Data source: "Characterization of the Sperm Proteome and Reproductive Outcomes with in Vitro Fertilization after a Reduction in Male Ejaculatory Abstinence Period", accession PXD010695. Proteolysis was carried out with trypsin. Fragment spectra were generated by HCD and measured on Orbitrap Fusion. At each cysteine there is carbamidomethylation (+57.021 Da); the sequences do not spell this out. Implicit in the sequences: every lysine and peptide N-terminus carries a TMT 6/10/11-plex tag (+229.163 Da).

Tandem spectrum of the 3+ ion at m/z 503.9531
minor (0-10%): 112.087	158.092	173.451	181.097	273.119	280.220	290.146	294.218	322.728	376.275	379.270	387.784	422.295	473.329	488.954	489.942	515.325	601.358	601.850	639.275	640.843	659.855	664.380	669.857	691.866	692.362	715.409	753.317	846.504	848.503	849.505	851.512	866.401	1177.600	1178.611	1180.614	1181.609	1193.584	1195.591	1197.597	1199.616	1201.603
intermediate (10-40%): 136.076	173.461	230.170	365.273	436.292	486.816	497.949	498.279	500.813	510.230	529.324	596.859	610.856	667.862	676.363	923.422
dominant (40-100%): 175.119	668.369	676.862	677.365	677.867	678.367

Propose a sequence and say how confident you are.
KGLNEGYDR, 99%

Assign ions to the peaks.
  112.087 Imm-R-NH3
  136.076 Imm-Y
  158.092 y1-NH3
  175.119 y1
  230.170 tag ion
  273.119 y2-NH3
  290.146 y2
  294.218 b1²⁺
  322.728 b2²⁺
  379.270 b3²⁺
  436.292 b4²⁺
  497.949 precursor-H2O³⁺
  498.279 precursor-NH3³⁺
  500.813 b5²⁺
  510.230 y4
  529.324 b6²⁺
  601.850 b7-H2O²⁺
  610.856 b7²⁺
  639.275 y5
  659.855 b8-NH3²⁺
  668.369 b8²⁺
  753.317 y6
  866.401 y7
  923.422 y8

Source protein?
Sperm microtubule associated protein 2 (SPMAP2, Q9P2T0), residues 346 to 354.